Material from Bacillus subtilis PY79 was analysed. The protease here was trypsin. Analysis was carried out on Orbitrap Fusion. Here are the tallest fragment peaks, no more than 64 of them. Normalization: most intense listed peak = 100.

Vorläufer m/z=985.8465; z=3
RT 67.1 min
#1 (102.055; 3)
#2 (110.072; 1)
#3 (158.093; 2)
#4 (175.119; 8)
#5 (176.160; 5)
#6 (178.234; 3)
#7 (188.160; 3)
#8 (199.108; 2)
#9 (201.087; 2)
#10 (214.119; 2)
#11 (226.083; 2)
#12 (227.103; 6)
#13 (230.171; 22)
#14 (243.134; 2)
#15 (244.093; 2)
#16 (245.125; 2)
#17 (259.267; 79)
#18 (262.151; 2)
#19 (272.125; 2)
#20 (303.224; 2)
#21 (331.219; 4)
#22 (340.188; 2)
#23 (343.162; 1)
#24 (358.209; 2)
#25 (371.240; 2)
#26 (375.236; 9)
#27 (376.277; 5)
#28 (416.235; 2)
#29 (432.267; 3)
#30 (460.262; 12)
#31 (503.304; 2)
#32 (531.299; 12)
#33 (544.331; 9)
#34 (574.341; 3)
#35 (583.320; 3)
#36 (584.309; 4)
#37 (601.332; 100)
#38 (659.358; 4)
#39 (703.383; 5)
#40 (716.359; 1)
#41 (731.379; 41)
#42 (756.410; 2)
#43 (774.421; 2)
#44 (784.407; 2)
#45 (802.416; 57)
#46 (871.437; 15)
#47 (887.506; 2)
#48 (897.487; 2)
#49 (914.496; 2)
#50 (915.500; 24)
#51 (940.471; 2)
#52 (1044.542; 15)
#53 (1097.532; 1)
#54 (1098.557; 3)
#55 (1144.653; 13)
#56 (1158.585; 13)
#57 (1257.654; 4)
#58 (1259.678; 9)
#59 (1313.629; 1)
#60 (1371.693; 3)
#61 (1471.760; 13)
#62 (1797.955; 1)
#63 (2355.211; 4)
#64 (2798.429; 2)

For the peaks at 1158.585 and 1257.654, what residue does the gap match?
Subtraction gives 99.069, which matches the residue mass of valine (V) (99.068).

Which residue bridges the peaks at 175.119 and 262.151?
The interval measures 87.032 and matches serine (S), residue mass 87.032.

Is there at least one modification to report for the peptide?
Yes, list a TMT 6/10/11-plex tag on the N-terminus and a TMT 6/10/11-plex tag on K17.

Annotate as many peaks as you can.
- imm. E, 102.055
- y1-17, 158.093
- y1, 175.119
- int(PE-28), 199.108
- int(EA), 201.087
- int(NV), 214.119
- int(EN-18), 226.083
- int(PE), 227.103
- whole tag, 230.171
- int(LE), 243.134
- int(EN), 244.093
- y2-17, 245.125
- y2, 262.151
- int(EAA), 272.125
- a1, 303.224
- b1, 331.219
- int(PEI), 340.188
- int(ENV), 343.162
- y3-17, 358.209
- y3, 375.236
- a2, 432.267
- b2, 460.262
- a3, 503.304
- b3, 531.299
- int(DAK[TMT6plex]), 544.331
- y5-18, 583.320
- y5-17, 584.309
- y5, 601.332
- int(DDAK[TMT6plex]), 659.358
- a5, 703.383
- y6, 716.359
- b5, 731.379
- int(PDDAK[TMT6plex]), 756.410
- a6, 774.421
- b6-18, 784.407
- b6, 802.416
- int(PDDAK[TMT6plex]D), 871.437
- a7, 887.506
- b7-18, 897.487
- b7, 915.500
- b8, 1044.542
- y8, 1144.653
- b9, 1158.585
- b10, 1257.654
- y9, 1259.678
- b11, 1371.693
- y11, 1471.760
- y14, 1797.955
- b18, 2355.211

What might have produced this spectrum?
[TMT6plex]-TEAAEALENVNLPDDAK[TMT6plex]DPEISR
ID confidence: 0.99

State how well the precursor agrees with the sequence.
m/z calculated: 985.8486. Resulting error: -2.1 ppm.

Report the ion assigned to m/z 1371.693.
m/z: 1371.693 | Ion: b11 | Description: the first 11 residues (TEAAEALENVN), charge 1+

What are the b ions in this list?
b1, b2, b3, b5, b6, b7, b8, b9, b10, b11 and b18.

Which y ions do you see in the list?
y1, y2, y3, y5, y6, y8, y9, y11 and y14.